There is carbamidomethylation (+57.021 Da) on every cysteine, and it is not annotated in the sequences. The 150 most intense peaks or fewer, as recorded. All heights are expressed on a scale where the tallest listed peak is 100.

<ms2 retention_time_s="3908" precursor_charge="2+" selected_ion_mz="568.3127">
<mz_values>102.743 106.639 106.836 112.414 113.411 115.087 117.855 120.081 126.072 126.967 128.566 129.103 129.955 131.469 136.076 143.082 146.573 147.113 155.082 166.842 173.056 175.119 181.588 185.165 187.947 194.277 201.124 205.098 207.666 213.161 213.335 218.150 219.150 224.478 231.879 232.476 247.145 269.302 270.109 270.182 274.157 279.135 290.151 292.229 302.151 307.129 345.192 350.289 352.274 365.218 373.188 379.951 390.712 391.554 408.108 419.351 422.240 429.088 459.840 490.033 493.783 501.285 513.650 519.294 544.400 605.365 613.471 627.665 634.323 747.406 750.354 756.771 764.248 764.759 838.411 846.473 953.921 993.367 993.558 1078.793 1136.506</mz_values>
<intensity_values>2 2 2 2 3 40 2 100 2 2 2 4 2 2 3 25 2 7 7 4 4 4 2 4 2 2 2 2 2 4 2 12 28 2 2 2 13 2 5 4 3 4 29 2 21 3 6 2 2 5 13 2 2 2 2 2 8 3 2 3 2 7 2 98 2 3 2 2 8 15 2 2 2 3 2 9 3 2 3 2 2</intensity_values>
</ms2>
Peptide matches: {"(carb)-VFVIDPGFAK": "99%"}
Modifications: carbamylation on the N-terminus
Chemical formula: C55H82N12O14
Monoisotopic mass: 1134.6073 Da
Precursor mass error: +3.1 ppm
Matched intensity: 75%
Bond coverage: 9 of 9
From protein: ATP-dependent RNA helicase DHX15 (DHX15, O43143)
Neutral mass: 1134.611 Da
Stretches of unproven order: none
Matched peaks: y1 = 147.11, y2 = 218.15, y3 = 365.22, y4 = 422.24, y5 = 519.29, y6 = 634.32, y7 = 747.41, y8 = 846.47, b1 = 143.08, b2 = 290.15, y1-H2O = 129.10, y2-NH3 = 201.12, a1 = 115.09, int PG = 155.08, int VI-CO = 185.17, int GF = 205.10, int VI = 213.16, int FV-CO = 219.15, int FV = 247.15, int DPG = 270.11, int PGF = 302.15, int PGFA = 373.19, F immonium = 120.08

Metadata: The sample was taken from Homo sapiens. Precursor fragmentation: HCD.